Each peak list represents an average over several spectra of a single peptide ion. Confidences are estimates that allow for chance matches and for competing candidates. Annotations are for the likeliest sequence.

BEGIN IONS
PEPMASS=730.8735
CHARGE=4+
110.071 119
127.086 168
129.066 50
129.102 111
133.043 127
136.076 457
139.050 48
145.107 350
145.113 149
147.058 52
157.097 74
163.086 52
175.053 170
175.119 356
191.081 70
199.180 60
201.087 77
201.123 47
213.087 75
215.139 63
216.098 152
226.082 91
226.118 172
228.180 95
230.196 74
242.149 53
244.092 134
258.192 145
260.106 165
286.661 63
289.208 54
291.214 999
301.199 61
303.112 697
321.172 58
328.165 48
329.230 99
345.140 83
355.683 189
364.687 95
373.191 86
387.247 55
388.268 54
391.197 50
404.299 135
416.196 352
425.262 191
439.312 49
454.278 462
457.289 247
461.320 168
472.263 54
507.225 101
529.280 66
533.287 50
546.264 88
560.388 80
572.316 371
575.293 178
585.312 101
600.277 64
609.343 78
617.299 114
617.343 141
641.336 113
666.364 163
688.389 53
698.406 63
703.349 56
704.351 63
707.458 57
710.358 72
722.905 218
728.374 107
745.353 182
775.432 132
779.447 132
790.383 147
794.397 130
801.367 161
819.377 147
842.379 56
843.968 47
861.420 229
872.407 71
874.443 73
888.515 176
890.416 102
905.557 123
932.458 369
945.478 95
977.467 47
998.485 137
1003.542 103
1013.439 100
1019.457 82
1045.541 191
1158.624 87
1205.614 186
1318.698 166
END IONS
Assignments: 291.214 (y1 +K[+144.1021]) | 454.278 (y2 +Y) | 617.343 (y3 +Y) | 874.443 (y5 +EQ) | 945.478 (y6 +A) | 609.343 (y7++ +K[+144.1021]) | 666.364 (y8++ +N) | 722.905 (y9++ +L) | 779.447 (y10++ +L) | 843.968 (y11++ +E) | 258.192 (b1 +[+144.1021]-I) | 329.230 (b2 +A) | 457.289 (b3 +Q) | 572.316 (b4 +D) | 819.377 (b6 +C[+57.0215]S) | 890.416 (b7 +A) | 1019.457 (b8 +E) | 728.374 (y4-NH3) | 364.687 (y4-NH3++) | 801.367 (b6-H2O) | 872.407 (b7-H2O) | 230.196 (a1) | 345.140 (int ETN) | 133.043 (immonium C(cam)) | 136.076 (immonium Y) | 145.107 (intact tag)
Ranking:
1. [+144.1021]-IAQDC[+57.0215]SAETNELLNK[+144.1021]AEQYYK[+144.1021] (near certain)
Calculated monoisotopic mass: 2919.4650 Da | Share of listed intensity explained: 37% | Bond coverage: 17 of 20 | Order not fixed by the main ion series: C5-S6, T9-N10, E17-Q18

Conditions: Organism(s): Plasmodium falciparum. Acquired with HCD fragmentation.